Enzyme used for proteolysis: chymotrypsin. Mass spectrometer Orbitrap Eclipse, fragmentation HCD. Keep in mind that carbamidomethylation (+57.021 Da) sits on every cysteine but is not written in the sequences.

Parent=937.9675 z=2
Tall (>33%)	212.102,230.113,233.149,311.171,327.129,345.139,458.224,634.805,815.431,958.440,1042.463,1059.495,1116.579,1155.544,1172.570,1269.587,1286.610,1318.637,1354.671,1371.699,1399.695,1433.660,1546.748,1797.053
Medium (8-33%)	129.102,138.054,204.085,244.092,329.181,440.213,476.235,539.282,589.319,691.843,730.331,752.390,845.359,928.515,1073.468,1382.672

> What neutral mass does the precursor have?
M = (m/z − 1.00728) × 2 = 1873.920 Da.

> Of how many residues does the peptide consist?
Residue count: 17.

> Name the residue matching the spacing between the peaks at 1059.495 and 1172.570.
Gap 113.075: leucine or isoleucine (L/I), residue mass 113.084.

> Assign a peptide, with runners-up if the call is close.
QTVIDGRCEININ[Deamidated]GATL, very likely

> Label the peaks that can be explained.
212.102,b2-H2O
230.113,b2
233.149,y2
244.092,int(N[Deamidated]GA)
311.171,b3-H2O
329.181,b3
345.139,int(N[Deamidated]GAT)
458.224,y5-H2O
476.235,y5
539.282,b5-H2O
589.319,y6
634.805,b11-H2O++
691.843,b12-NH3++
1042.463,b9-NH3
1059.495,b9
1155.544,b10-NH3
1172.570,b10
1269.587,b11-NH3
1286.610,b11
1318.637,y12
1371.699,a12
1382.672,b12-NH3
1399.695,b12
1433.660,y13
1546.748,y14

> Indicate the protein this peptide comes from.
Fibrillin-1 (FBN1, P35555), residues 855 to 871.

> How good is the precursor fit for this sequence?
Using the theoretical m/z of 937.9675, one obtains an error of 0.0 ppm.